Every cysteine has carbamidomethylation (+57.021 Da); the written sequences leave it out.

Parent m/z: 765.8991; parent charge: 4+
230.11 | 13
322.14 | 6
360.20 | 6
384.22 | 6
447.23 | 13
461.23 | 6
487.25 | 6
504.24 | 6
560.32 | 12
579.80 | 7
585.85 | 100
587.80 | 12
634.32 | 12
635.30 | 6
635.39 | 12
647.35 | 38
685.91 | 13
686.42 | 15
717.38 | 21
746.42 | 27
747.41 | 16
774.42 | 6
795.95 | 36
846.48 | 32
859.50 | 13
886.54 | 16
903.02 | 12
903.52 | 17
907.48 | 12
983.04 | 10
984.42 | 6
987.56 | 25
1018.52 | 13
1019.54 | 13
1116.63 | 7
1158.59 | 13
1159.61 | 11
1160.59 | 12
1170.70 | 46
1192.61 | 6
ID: GSTQLFCSTLCLTGYTVPPARPPPPLTK via the M+1 peak
Confidence: probable, 90%
Modified residues: only the fixed ones; Elemental formula: C137H219N35O40S2; Monoisotopic mass: 3058.5620 Da; Source protein: Zinc finger MYM-type protein 4 (ZMYM4, Q5VZL5); Position in protein: 359-386; Organism: Homo sapiens; Neutral mass: 3059.567 Da (M+1 peak); Order taken from the database: G1-L5, C7-L10, G14-Y15, P18-K28
Marked peaks:
1170.70	y11
585.85	y11++
635.39	y12++ +V
685.91	y13++ +T
795.95	y15++ +GY
846.48	y16++ +T
903.02	y17++ +L
983.04	y18++ +C
487.25	b5
634.32	b6 +F
230.11	int(TQ)
322.14	int(TGY)
686.42	y13++ 13C
903.52	y17++ 13C

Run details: The sample analysed here came from Homo sapiens. Cleavage enzyme: trypsin. Precursor fragmentation: HCD.